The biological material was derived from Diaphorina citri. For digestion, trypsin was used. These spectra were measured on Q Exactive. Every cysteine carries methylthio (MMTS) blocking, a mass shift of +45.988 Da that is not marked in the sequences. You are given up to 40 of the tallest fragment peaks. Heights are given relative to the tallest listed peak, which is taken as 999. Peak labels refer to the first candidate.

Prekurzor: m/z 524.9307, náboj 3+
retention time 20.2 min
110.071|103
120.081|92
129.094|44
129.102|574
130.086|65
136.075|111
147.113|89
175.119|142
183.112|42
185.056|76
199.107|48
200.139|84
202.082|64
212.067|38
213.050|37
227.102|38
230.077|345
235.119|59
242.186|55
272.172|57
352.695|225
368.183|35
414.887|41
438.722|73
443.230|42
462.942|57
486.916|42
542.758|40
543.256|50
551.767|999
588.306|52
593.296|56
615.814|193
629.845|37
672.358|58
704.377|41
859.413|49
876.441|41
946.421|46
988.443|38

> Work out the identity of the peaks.
175.119 -> y1, 272.172 -> y2, 704.377 -> y5, 352.695 -> y5^2, 876.441 -> y7, 438.722 -> y7^2, 551.767 -> y9^2, 615.814 -> y10^2, 672.358 -> y11^2, 230.077 -> b2, 859.413 -> y7-NH3, 988.443 -> y8-NH3, 542.758 -> y9-H2O^2, 543.256 -> y9-NH3^2, 212.067 -> b2-H2O, 213.050 -> b2-NH3, 202.082 -> a2, 199.107 -> internal-PE-CO, 227.102 -> internal-PE, 242.186 -> internal-LK, 120.081 -> Imm-F

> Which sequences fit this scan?
#1 DNLKPEGDFERPR - almost certain

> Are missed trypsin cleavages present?
No missed cleavages.